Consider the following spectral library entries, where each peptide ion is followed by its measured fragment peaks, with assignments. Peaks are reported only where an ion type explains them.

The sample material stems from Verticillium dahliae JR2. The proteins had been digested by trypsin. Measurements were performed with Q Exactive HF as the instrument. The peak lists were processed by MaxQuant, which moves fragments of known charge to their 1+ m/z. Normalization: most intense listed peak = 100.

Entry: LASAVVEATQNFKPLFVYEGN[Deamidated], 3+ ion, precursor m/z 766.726
<peak mz="173.056" i="23"/> y2-18, <peak mz="185.128" i="43"/> b2,
<peak mz="191.066" i="100"/> y2, <peak mz="212.102" i="19"/> int ASA-18,
<peak mz="230.114" i="20"/> int ASA, <peak mz="240.133" i="10"/> int SAV-18,
<peak mz="254.150" i="32"/> b3-18, <peak mz="258.145" i="40"/> int SAV,
<peak mz="272.161" i="22"/> b3, <peak mz="300.154" i="15"/> int VEA,
<peak mz="302.098" i="57"/> y3-18, <peak mz="320.108" i="24"/> y3,
<peak mz="325.187" i="50"/> b4-18, <peak mz="329.182" i="38"/> int ASAV,
<peak mz="343.198" i="42"/> b4, <peak mz="350.134" i="23"/> int YEG,
<peak mz="357.213" i="10"/> int SAVV, <peak mz="358.213" i="77"/> int PLF,
<peak mz="414.271" i="33"/> a5, <peak mz="424.254" i="25"/> b5-18,
<peak mz="442.267" i="67"/> b5, <peak mz="457.282" i="41"/> int PLFV,
<peak mz="465.162" i="15"/> y4-18, <peak mz="483.171" i="23"/> y4,
<peak mz="523.323" i="14"/> b6-18, <peak mz="541.338" i="23"/> b6,
<peak mz="620.341" i="9"/> int PLFVY, <peak mz="652.361" i="12"/> b7-18,
<peak mz="670.376" i="9"/> b7, <peak mz="723.398" i="9"/> b8-18,
<peak mz="741.412" i="10"/> b8, <peak mz="1231.629" i="15"/> b12
Reliability: 0.98